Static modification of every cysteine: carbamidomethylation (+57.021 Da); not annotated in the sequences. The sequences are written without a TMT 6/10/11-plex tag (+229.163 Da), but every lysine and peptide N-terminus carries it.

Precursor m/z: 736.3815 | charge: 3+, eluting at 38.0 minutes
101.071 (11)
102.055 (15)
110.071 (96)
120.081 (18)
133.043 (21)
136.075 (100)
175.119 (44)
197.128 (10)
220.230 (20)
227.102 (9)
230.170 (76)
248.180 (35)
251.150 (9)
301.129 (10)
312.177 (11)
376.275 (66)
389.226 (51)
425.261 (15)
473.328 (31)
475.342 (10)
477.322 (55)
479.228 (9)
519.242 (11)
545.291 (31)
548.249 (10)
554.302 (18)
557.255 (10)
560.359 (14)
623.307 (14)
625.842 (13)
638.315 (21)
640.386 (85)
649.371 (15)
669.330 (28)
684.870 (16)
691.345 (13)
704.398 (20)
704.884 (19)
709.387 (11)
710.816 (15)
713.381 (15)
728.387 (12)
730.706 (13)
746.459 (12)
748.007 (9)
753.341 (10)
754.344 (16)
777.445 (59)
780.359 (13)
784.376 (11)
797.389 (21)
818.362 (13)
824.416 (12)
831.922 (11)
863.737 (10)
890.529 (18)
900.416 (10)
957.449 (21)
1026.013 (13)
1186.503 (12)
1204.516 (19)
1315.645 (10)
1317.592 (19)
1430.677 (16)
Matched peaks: [(102.055, "imm E"), (110.071, "imm H"), (133.043, "imm C(cam)"), (136.075, "imm Y"), (227.102, "int EP"), (230.170, "intact tag"), (251.150, "int IH"), (301.129, "int HY"), (376.275, "y1"), (389.226, "y4²⁺"), (477.322, "y2"), (545.291, "b2"), (625.842, "y8²⁺"), (640.386, "y3"), (713.381, "b4"), (730.706, "parent-NH3³⁺"), (777.445, "y4"), (784.376, "b11²⁺"), (824.416, "b5-H2O"), (831.922, "y12²⁺"), (890.529, "y5"), (957.449, "b6"), (1186.503, "b8-H2O"), (1204.516, "b8"), (1317.592, "b9"), (1430.677, "b10")]
Peptide: WEPAEDCSIIHYTK
Estimated confidence: 0.99
Next best: nothing close
Calculated monoisotopic mass: 2206.1134 Da
Intensity explained: 59%
Bonds covered: 9 of 13
Source protein: DUF4198 domain-containing protein (DQK91_11590, A0A6P1ZI31)
Protein's organism: Oceanidesulfovibrio marinus
Measured neutral mass: 2206.123 Da
Cleavage: one end was not made by the enzyme
Residues the ladder does not order: W1-E2, P3-A4, E5-D6, C7-S8

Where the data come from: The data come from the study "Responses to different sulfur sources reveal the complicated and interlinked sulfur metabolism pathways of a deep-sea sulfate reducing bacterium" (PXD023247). Species of origin: Oceanidesulfovibrio marinus. Conditions of this sample: run type: fraction series; strain: CS1; material: cells. The sample was digested using trypsin. The peptide ions were fragmented by HCD; the mass spectrometer was Q Exactive Plus.